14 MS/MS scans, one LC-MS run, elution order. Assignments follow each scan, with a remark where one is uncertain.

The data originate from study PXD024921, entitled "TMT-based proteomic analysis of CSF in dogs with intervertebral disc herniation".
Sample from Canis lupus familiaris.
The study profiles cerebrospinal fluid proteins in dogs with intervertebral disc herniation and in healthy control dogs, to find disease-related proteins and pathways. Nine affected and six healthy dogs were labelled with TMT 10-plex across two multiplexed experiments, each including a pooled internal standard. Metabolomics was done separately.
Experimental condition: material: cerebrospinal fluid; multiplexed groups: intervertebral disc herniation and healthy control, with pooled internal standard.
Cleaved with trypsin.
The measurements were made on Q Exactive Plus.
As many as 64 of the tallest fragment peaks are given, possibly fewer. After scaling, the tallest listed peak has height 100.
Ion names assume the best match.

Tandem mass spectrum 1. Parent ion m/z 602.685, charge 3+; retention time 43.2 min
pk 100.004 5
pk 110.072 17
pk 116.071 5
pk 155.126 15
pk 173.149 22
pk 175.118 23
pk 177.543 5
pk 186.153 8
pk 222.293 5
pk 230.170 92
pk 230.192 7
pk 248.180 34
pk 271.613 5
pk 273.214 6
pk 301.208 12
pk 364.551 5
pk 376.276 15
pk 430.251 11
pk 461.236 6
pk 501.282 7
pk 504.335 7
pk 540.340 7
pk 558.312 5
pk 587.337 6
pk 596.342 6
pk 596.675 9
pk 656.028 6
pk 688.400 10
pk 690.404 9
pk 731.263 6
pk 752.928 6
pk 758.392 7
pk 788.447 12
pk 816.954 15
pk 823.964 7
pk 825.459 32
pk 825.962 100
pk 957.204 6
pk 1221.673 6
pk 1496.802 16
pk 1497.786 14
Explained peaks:
- y1, 376.276
- y2, 504.335
- y4, 690.404
- y9(2+), 688.400
- y10(2+), 752.928
- b1, 301.208
- b2, 430.251
- b3, 501.282
- b4, 558.312
- b6, 758.392
- a1, 273.214
- precursor-H2O(3+), 596.342
- precursor-NH3(3+), 596.675
- whole tag, 230.170
Top candidate: [TMT6plex]-AEAGAEK[TMT6plex]GEQK[TMT6plex] via the M+1 peak
Estimated probability: 0.99
Elemental formula: C69[13C]12H136N17[15N]3O25 | Protein: Neurofilament medium chain (NEFM, A0A8C0T9J8) | Taxon: Canis lupus

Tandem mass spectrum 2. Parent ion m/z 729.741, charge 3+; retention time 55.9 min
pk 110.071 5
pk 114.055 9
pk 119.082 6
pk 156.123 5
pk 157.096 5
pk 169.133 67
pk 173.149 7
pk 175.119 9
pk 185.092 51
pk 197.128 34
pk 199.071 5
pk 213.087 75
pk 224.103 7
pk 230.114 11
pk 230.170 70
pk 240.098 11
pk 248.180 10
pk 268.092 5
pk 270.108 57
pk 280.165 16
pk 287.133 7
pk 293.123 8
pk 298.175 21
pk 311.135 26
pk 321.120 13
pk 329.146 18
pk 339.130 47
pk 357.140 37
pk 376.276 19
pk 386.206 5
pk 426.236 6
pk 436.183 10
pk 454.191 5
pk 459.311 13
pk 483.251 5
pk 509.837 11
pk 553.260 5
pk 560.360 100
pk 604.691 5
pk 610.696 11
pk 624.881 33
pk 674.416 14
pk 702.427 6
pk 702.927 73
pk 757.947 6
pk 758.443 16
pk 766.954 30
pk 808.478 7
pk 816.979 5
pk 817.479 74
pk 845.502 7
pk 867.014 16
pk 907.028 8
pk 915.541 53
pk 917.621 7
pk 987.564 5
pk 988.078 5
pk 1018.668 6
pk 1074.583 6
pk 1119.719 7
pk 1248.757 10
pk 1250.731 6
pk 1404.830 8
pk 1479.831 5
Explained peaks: none
Top candidate: not identified

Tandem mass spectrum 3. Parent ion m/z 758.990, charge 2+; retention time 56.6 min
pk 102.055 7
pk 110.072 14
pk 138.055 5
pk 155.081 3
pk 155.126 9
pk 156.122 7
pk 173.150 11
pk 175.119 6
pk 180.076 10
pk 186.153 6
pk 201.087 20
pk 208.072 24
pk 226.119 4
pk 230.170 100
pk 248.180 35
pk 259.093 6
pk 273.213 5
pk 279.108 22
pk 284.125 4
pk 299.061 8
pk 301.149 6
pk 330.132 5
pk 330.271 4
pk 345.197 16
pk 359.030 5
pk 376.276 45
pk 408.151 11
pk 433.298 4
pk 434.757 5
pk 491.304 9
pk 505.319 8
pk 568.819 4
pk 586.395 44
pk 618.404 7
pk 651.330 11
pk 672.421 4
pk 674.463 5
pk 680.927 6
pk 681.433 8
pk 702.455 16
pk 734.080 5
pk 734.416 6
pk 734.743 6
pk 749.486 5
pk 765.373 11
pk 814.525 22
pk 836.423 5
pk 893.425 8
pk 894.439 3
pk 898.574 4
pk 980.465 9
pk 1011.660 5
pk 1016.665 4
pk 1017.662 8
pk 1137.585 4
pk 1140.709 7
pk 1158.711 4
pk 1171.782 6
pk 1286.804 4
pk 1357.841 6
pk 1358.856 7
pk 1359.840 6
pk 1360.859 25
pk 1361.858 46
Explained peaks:
- y1, 376.276
- y2, 505.319
- y5, 814.525
- y6, 1171.782
- y6(2+), 586.395
- b1, 345.197
- b2, 702.455
- b5, 1011.660
- b6, 1140.709
- a2, 674.463
- precursor-H2O(2+), 749.486
- imm(E), 102.055
- whole tag, 230.170
Top candidate: [TMT6plex]-DK[TMT6plex]LVPEK[TMT6plex] via the M+1 peak
Estimated probability: 0.40
Close rivals: [TMT6plex]-DPIVK[TMT6plex]EK[TMT6plex] via the M+1 peak (0.30)

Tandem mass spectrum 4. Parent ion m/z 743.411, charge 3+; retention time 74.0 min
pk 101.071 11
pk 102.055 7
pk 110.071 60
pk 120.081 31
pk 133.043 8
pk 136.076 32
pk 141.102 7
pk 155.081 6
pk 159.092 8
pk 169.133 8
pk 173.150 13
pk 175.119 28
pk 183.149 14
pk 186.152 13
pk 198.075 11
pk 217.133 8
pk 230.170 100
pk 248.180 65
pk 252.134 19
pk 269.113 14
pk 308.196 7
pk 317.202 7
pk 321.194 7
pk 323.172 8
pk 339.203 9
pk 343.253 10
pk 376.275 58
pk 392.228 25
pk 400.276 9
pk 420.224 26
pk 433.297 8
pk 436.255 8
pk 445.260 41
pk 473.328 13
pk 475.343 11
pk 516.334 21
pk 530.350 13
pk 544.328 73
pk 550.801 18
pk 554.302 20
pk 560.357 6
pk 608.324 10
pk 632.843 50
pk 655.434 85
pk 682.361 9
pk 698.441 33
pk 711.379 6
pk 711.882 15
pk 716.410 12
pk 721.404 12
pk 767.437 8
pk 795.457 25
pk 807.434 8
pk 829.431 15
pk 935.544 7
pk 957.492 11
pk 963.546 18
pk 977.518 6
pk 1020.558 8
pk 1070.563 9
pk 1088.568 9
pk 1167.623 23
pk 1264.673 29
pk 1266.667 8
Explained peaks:
- y1, 175.119
- y5, 554.302
- y6, 682.361
- y7, 829.431
- y8, 957.492
- y9, 1070.563
- y10, 1167.623
- y11, 1264.673
- y11(2+), 632.843
- b1, 317.202
- b2, 445.260
- b3, 544.328
- b6, 795.457
- b8, 963.546
- b5-NH3, 721.404
- a3, 516.334
- a8, 935.544
- internal PPG, 252.134
- internal PPL, 308.196
- internal PGPA, 323.172
- internal PLQ, 339.203
- internal PPGPA, 420.224
- internal PPLQ, 436.255
- internal PPLQFQ, 711.379
- imm(Q), 101.071
- imm(F), 120.081
- whole tag, 230.170
Top candidate: [TMT6plex]-SQVPPGPAPPLQFQPQGPR via the M+1 peak
Estimated probability: 0.99
Elemental formula: C99[13C]4H160N27[15N]O27

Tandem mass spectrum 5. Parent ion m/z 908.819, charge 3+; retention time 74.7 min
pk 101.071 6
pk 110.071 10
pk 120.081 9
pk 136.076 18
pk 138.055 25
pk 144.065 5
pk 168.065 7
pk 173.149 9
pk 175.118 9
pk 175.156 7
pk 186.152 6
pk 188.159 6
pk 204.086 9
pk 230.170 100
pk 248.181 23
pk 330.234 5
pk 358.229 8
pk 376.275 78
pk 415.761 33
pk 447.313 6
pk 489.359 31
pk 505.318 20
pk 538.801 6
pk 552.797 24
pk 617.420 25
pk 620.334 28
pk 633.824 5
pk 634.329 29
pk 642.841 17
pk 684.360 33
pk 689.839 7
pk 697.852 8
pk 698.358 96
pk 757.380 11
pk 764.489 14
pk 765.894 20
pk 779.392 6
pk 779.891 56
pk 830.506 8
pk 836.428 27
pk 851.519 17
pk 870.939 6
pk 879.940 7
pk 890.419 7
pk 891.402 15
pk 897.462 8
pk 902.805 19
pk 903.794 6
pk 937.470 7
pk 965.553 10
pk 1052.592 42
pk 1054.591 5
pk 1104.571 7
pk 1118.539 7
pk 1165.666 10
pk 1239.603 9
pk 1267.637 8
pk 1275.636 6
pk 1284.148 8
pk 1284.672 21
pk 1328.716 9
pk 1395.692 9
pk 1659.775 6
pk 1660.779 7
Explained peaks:
- y1, 376.275
- y2, 489.359
- y3, 617.420
- y4, 764.489
- y5, 851.519
- y6, 965.553
- y7, 1052.592
- y8, 1165.666
- y9, 1328.716
- b1, 358.229
- b3, 830.506
- b3(2+), 415.761
- b5, 1104.571
- b5(2+), 552.797
- b6, 1267.637
- b6(2+), 634.329
- b7, 1395.692
- b7(2+), 698.358
- b8(2+), 779.891
- b9(2+), 836.428
- b10(2+), 879.940
- b7-NH3(2+), 689.839
- b10-H2O(2+), 870.939
- a1, 330.234
- precursor-NH3(3+), 902.805
- imm(Q), 101.071
- imm(F), 120.081
- imm(Y), 136.076
- whole tag, 230.170
Top candidate: [TMT6plex]-QK[TMT6plex]DC[Carbamidomethyl]NYQYISNSFQIK[TMT6plex] via the M+1 peak
Estimated probability: 0.99
Elemental formula: C113[13C]12H194N27[15N]3O35S

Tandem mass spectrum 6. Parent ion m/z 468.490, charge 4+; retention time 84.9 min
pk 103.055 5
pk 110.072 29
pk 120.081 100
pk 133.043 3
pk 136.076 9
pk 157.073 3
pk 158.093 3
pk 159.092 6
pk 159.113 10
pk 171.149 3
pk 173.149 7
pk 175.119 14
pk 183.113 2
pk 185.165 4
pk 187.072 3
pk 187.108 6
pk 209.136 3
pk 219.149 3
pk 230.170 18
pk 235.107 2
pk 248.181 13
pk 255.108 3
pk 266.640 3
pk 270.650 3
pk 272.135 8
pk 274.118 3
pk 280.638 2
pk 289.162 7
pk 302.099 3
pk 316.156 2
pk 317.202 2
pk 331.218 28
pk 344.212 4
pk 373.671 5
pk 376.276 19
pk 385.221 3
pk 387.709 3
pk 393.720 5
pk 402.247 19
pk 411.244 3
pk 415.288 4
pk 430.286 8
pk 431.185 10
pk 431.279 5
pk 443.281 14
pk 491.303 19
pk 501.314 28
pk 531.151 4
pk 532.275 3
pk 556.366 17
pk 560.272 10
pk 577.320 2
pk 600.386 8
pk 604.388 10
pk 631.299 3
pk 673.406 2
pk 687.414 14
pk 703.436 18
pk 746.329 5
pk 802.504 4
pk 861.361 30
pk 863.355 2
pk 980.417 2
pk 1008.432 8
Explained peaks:
- y1, 175.119
- y2, 289.162
- y3, 402.247
- y4, 501.314
- y5, 600.386
- y6, 687.414
- y6(2+), 344.212
- y1-NH3, 158.093
- y2-NH3, 272.135
- y3-NH3, 385.221
- imm(F), 120.081
- imm(C(cam)), 133.043
- whole tag, 230.170
Top candidate: [TMT6plex]-MSC[Carbamidomethyl]AEDFLSVVLNR via the M+1 peak
Estimated probability: 0.90
Elemental formula: C77[13C]4H133N20[15N]O25S2 | Protein: Albumin (ALB, P49822) | Taxon: Canis lupus

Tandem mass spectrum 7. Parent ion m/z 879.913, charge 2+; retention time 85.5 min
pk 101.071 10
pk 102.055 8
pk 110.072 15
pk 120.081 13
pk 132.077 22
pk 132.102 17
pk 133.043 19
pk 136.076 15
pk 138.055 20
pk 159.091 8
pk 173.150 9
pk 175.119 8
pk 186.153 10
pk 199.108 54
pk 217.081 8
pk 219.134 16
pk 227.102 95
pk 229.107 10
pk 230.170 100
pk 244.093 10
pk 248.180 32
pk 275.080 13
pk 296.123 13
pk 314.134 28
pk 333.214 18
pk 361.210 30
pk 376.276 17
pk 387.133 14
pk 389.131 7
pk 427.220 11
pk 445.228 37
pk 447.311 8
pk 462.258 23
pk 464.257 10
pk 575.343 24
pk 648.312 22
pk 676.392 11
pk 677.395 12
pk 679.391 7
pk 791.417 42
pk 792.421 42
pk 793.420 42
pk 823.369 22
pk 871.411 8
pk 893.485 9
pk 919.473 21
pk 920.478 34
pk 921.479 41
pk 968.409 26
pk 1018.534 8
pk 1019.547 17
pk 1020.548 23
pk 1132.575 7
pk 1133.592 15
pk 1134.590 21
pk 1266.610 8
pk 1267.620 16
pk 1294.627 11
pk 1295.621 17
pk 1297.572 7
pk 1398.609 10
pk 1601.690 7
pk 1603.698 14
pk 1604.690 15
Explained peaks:
- y1, 132.102
- y2, 219.134
- y8, 968.409
- y11, 1297.572
- y12, 1398.609
- b1, 361.210
- b2, 462.258
- b3, 575.343
- b4, 676.392
- b5, 791.417
- b6, 919.473
- b7, 1018.534
- b8, 1132.575
- a1, 333.214
- precursor-NH3(2+), 871.411
- imm(Q), 101.071
- imm(C(cam)), 133.043
- whole tag, 230.170
- b5 M+1, 792.421
- b5 M+2, 793.420
Top candidate: [TMT6plex]-MTITDQVNC[Carbamidomethyl]PESL and a sodium ion in place of a proton (+21.982 Da), position not fixed by the fragments
Estimated probability: 0.90

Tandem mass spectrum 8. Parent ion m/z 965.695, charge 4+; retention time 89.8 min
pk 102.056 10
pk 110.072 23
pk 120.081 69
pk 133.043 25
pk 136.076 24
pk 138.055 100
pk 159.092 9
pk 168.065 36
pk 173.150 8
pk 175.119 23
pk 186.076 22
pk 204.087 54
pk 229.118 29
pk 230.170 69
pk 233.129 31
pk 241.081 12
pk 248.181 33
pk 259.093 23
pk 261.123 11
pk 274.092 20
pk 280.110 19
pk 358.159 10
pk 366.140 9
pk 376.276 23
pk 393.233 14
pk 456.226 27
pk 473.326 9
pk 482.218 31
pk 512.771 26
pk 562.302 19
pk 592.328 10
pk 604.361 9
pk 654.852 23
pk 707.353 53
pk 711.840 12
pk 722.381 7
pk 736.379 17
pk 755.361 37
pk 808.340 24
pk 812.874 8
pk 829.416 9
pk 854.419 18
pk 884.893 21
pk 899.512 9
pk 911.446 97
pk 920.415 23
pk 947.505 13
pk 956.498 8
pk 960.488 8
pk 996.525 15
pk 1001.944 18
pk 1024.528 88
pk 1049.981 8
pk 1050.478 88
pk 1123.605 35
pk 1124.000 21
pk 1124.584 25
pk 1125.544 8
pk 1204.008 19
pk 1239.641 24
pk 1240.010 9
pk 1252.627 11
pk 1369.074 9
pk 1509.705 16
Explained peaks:
- y1, 175.119
- y3, 482.218
- y6, 808.340
- y9(2+), 711.840
- y10, 1509.705
- y10(2+), 755.361
- y11(2+), 812.874
- y13(2+), 884.893
- y14(2+), 920.415
- y15(2+), 1001.944
- y16(2+), 1050.478
- y17(2+), 1124.000
- y18(2+), 1204.008
- b1, 393.233
- b3, 592.328
- b4, 707.353
- b5, 854.419
- b6, 911.446
- b7, 1024.528
- b8, 1123.605
- b9, 1252.627
- internal VE, 229.118
- internal PY-CO, 233.129
- internal EE-H2O, 241.081
- internal EE, 259.093
- internal PY, 261.123
- internal VEE, 358.159
- imm(E), 102.056
- imm(F), 120.081
- imm(C(cam)), 133.043
- imm(Y), 136.076
- whole tag, 230.170
Top candidate: [TMT6plex]-YAQDFGLVEEAC[Carbamidomethyl]FPYAGSDSPC[Carbamidomethyl]K[TMT6plex]PNDC[Carbamidomethyl]FR via the M+1 peak
Estimated probability: 0.99
Elemental formula: C164[13C]8H250N40[15N]2O53S3

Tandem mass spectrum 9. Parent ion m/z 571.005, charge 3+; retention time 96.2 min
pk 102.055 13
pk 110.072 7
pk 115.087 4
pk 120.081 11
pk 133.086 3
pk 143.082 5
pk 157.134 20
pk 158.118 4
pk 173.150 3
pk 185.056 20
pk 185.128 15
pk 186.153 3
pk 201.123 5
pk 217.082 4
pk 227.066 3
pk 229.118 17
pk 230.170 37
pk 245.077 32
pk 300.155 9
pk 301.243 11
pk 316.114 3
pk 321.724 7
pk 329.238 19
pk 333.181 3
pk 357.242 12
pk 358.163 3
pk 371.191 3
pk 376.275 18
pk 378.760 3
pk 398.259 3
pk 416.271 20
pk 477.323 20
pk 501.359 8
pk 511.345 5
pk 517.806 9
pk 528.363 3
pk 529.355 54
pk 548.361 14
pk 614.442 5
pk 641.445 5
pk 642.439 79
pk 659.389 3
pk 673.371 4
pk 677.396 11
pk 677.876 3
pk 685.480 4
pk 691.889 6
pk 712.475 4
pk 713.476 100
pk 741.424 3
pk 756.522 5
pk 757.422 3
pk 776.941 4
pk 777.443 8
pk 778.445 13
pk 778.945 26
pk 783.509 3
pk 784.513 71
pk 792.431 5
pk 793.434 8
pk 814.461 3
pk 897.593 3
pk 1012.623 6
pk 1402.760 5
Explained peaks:
- y1, 376.275
- y2, 477.323
- y3, 548.361
- y11(2+), 691.889
- b1, 329.238
- b2, 416.271
- b3, 529.355
- b4, 642.439
- b5, 713.476
- b6, 784.513
- b7, 897.593
- y4-H2O, 659.389
- b2-H2O, 398.259
- b3-H2O, 511.345
- a1, 301.243
- a3, 501.359
- a4, 614.442
- a5, 685.480
- a6, 756.522
- internal AA-CO, 115.087
- internal AA, 143.082
- internal LA-CO, 157.134
- internal LA, 185.128
- internal SL, 201.123
- imm(E), 102.055
- whole tag, 230.170
Top candidate: [TMT6plex]-VSLLAAIDEATK[TMT6plex] + a sodium ion in place of a proton (+21.982 Da) (site open)
Estimated probability: 0.90
Protein: Apolipoprotein A-I (APOA1, P02648) | Taxon: Canis lupus

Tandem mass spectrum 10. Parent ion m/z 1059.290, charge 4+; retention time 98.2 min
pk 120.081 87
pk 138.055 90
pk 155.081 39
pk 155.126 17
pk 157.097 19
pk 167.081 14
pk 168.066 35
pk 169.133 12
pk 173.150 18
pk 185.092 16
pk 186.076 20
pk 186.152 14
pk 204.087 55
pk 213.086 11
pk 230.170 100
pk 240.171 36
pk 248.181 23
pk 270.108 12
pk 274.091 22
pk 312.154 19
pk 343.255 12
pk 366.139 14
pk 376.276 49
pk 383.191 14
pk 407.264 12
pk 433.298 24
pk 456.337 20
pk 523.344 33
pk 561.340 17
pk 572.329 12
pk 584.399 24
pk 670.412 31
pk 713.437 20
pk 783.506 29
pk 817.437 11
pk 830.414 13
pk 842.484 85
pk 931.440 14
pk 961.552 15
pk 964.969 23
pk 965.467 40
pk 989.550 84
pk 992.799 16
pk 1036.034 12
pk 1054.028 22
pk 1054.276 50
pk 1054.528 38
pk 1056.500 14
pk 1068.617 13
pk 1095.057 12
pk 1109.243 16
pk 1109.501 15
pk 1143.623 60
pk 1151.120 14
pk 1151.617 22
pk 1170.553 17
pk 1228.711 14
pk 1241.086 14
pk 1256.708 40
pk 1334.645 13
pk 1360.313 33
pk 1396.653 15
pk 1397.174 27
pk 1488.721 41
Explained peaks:
- y1, 376.276
- y2, 523.344
- y3, 670.412
- y4, 783.506
- y7, 1068.617
- y19(2+), 1241.086
- y22(2+), 1396.653
- y22(3+), 931.440
- y24(2+), 1488.721
- y24(3+), 992.799
- b1, 343.255
- b2, 456.337
- b3, 584.399
- b4, 713.437
- b5, 842.484
- b6, 989.550
- b8, 1143.623
- b9, 1256.708
- a6, 961.552
- a9, 1228.711
- precursor-H2O(4+), 1054.276
- precursor-NH3(4+), 1054.528
- internal PG, 155.081
- internal GV, 157.097
- internal PS-H2O, 167.081
- internal PS, 185.092
- internal PVD, 312.154
- internal PVDA, 383.191
- imm(F), 120.081
- whole tag, 230.170
Top candidate: [TMT6plex]-LLQEEFPGIPSPVDAAVEC[Carbamidomethyl]HRGEC[Carbamidomethyl]QDEGVLFFK[TMT6plex] via the M+2 peak
Estimated probability: 0.90
Elemental formula: C183[13C]8H293N45[15N]2O57S2

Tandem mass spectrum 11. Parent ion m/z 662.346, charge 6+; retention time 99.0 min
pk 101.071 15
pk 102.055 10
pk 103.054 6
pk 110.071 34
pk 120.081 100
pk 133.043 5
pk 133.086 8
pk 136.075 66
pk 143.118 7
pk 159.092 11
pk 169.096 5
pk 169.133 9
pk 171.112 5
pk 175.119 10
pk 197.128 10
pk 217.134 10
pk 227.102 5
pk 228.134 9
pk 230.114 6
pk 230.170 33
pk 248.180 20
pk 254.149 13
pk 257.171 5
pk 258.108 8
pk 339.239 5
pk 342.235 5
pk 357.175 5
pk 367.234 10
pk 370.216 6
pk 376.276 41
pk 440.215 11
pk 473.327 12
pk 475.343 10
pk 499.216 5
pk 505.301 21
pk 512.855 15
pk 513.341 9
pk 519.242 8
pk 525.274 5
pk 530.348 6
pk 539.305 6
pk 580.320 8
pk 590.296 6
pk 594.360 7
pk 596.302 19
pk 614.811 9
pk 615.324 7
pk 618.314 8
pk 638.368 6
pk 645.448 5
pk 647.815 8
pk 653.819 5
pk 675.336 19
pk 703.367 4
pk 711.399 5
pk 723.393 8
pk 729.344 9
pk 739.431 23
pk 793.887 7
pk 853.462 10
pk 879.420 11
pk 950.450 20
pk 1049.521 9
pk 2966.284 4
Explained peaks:
- y1, 376.276
- y2, 513.341
- y2(2+), 257.171
- y4, 739.431
- y4(2+), 370.216
- y5, 853.462
- y7(2+), 590.296
- y8(2+), 647.815
- y9(2+), 729.344
- b2, 519.242
- b3, 618.314
- b4, 675.336
- b6, 879.420
- b7, 950.450
- b8, 1049.521
- internal AV-CO, 143.118
- internal PA, 169.096
- internal VP-CO, 169.133
- internal AV, 171.112
- internal VP, 197.128
- internal PE, 227.102
- internal VQ, 228.134
- internal ASA, 230.114
- internal PVG, 254.149
- internal QE, 258.108
- internal VQE, 357.175
- internal PVGL, 367.234
- internal PVGLVQ, 594.360
- imm(Q), 101.071
- imm(E), 102.055
- imm(H), 110.071
- imm(F), 120.081
- imm(C(cam)), 133.043
- imm(Y), 136.075
- whole tag, 230.170
Top candidate: [TMT6plex]-EC[Carbamidomethyl]VGFGAVQEVPVGLVQPASAALYDYYNPEHK[TMT6plex] via the M+3 peak
Estimated probability: 0.90
Elemental formula: C175[13C]8H275N41[15N]2O53S | Protein: C4a anaphylatoxin (LOC481722, A0A8P0PB17) | Taxon: Canis lupus

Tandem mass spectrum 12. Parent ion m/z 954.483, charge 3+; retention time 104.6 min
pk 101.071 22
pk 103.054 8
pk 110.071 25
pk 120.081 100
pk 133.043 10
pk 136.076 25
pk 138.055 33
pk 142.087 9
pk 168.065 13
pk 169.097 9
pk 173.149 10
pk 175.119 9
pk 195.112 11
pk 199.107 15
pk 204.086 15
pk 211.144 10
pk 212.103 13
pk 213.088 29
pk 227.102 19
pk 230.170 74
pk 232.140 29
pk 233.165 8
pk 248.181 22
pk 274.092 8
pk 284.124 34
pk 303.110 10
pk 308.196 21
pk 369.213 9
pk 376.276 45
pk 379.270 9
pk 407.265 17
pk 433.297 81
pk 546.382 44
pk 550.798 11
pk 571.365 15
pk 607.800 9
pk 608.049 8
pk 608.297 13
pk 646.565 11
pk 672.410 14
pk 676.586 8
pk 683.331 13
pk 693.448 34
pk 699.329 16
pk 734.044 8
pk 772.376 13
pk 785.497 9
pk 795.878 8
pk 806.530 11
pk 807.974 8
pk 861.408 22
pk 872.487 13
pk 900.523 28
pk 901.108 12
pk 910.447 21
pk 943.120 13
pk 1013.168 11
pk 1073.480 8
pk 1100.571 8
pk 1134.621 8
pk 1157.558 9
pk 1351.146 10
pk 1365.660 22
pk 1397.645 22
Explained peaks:
- y1, 175.119
- y2, 232.140
- y12, 1397.645
- y12(2+), 699.329
- b3, 571.365
- b4, 672.410
- b5, 785.497
- b6, 900.523
- b8, 1134.621
- imm(Q), 101.071
- imm(H), 110.071
- imm(F), 120.081
- imm(C(cam)), 133.043
- whole tag, 230.170
Top candidate: [TMT6plex]-DILTLDFSQVTPNLMQHLC[Carbamidomethyl]GN[Deamidated]GR via the M+2 peak
Estimated probability: 0.35

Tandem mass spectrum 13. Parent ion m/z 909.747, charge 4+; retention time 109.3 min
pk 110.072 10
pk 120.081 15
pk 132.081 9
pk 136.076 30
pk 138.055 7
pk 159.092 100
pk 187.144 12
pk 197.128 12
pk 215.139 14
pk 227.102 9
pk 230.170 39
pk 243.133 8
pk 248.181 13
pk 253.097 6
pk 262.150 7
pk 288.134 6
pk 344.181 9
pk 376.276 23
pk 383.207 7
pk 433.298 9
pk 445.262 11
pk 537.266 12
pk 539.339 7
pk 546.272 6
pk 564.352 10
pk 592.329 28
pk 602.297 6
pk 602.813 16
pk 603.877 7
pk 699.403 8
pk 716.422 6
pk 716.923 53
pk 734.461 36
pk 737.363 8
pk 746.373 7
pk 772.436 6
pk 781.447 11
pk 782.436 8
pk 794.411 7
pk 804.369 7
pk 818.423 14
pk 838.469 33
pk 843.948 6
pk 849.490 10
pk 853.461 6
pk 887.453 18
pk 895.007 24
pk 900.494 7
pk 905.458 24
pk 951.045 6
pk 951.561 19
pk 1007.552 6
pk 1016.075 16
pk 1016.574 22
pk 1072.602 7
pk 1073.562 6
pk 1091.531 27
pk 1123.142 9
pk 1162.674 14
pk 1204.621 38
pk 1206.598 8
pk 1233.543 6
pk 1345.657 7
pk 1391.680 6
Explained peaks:
- y1, 376.276
- y3, 564.352
- y5, 734.461
- y6, 849.490
- y7(2+), 603.877
- y9(2+), 716.923
- y10(2+), 781.447
- y11(2+), 838.469
- y12(2+), 895.007
- y13(2+), 951.561
- y14(2+), 1016.075
- y16(2+), 1123.142
- b2, 445.262
- b3, 592.329
- b5, 818.423
- b6, 905.458
- b7, 1091.531
- b8, 1204.621
- y10-H2O(2+), 772.436
- y14-NH3(2+), 1007.552
- b6-H2O, 887.453
- internal TI-CO, 187.144
- internal TI-H2O, 197.128
- internal TI, 215.139
- internal PE, 227.102
- internal IE, 243.133
- internal WT, 288.134
- internal TIE, 344.181
- imm(F), 120.081
- imm(W), 159.092
- whole tag, 230.170
- y14(2+) M+1, 1016.574
Top candidate: [TMT6plex]-SQFPESWLWTIEILNEPEK[TMT6plex]N[Deamidated]GISTK[TMT6plex] via the M+1 peak
Estimated probability: 0.90
Elemental formula: C159[13C]12H263N34[15N]3O49 | Protein: Complement C3 (C3, A0A8C0NYP3) | Taxon: Canis lupus

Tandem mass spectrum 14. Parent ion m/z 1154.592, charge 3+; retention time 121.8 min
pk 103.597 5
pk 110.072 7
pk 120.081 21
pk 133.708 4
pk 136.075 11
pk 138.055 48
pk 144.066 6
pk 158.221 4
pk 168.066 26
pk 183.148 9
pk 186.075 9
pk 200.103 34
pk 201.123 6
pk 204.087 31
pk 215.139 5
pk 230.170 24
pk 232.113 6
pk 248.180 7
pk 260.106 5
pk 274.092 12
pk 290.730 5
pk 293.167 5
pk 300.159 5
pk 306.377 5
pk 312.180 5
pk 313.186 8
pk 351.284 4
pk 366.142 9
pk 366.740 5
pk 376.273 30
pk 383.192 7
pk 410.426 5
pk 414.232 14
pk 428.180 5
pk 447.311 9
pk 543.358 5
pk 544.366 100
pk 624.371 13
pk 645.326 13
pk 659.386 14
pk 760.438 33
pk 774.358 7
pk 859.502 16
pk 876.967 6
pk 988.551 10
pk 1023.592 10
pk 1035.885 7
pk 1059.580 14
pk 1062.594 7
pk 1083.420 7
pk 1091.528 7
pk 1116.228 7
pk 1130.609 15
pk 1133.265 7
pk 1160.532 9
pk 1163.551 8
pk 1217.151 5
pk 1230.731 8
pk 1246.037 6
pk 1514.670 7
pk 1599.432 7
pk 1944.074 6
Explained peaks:
- y1, 376.273
- y2, 447.311
- y3, 544.366
- y4, 659.386
- y5, 760.438
- y6, 859.502
- y7, 988.551
- y8, 1059.580
- y9, 1130.609
- b2, 200.103
- b3, 313.186
- b4, 414.232
- b6, 624.371
- internal VT, 201.123
- internal LT, 215.139
- internal C[Carbamidomethyl]V-CO, 232.113
- internal C[Carbamidomethyl]V, 260.106
- internal PPST, 383.192
- imm(F), 120.081
- imm(Y), 136.075
- whole tag, 230.170
Top candidate: AQLTPLPPSTYVEFAVAATDC[Carbamidomethyl]VAAEVTDPAK[TMT6plex]
Estimated probability: 0.90
Elemental formula: C152[13C]4H246N35[15N]O50S | Protein: Alpha-2-HS-glycoprotein (AHSG, A0A8C0P2U0) | Taxon: Canis lupus